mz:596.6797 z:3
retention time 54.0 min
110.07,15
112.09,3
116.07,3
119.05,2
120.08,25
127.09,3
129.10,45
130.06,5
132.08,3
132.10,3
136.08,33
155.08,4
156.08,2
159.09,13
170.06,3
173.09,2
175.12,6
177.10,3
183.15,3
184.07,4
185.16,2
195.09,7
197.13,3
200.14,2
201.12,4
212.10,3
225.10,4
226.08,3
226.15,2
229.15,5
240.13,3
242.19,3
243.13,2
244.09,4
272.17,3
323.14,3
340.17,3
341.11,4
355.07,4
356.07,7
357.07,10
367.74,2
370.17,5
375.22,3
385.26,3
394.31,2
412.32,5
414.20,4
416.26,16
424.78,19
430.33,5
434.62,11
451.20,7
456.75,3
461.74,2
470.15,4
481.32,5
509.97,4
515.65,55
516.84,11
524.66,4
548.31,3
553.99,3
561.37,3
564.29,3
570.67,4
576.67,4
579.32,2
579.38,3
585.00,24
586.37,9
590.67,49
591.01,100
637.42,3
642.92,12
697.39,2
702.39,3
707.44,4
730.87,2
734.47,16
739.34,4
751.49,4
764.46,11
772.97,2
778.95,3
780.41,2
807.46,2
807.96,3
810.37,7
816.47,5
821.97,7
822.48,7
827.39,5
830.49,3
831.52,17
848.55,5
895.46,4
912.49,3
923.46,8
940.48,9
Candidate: QDNELRALPPLRLPR (near certain)
Modifications: none | Chemical formula: C78H134N26O22 | Calculated mass: 1787.0166 Da | Error: +0.4 ppm | Intensity explained: 56% | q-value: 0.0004 | Protein's organism: Homo sapiens | Observed mass: 1787.017 Da
Labelled peaks:
112.09	immonium R-NH3
175.12	y1
226.08	b2-H2O
243.13	int(EL)
244.09	b2
272.17	y2
341.11	b3-NH3
367.74	y6-NH3++
370.17	b6-NH3++
385.26	y3
414.20	b7++
416.26	y7-NH3++
424.78	y7++
461.74	b8-H2O++
470.15	b4-NH3
481.32	y8++
515.65	y13+++
516.84	y9++
553.99	y14+++
586.37	y10-NH3++
590.67	precursor-H2O+++
591.01	precursor-NH3+++
637.42	y5-NH3
642.92	y11-NH3++
702.39	b12++
707.44	y12-NH3++
734.47	y6-NH3
739.34	b6-NH3
751.49	y6
764.46	y13-NH3++
772.97	y13++
807.46	b14++
807.96	b14++ isotope
810.37	b7-NH3
821.97	y14-NH3++
822.48	y14-NH3++ isotope
827.39	b7
830.49	y14++
831.52	y7-NH3
848.55	y7
923.46	b8-NH3
940.48	b8

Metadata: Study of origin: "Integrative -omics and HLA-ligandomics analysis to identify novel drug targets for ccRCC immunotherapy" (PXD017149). Taxon: Homo sapiens. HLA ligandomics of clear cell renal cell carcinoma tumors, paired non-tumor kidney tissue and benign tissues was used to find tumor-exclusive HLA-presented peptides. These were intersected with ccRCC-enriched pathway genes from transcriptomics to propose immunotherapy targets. Experimental condition: material: tumor tissue; clinical group: clear cell renal cell carcinoma; extract: HLA class II peptides (Tü39 and L243 immunoprecipitation). Take into account that no protease digestion was applied to these peptides. Acquired on LTQ Orbitrap with HCD.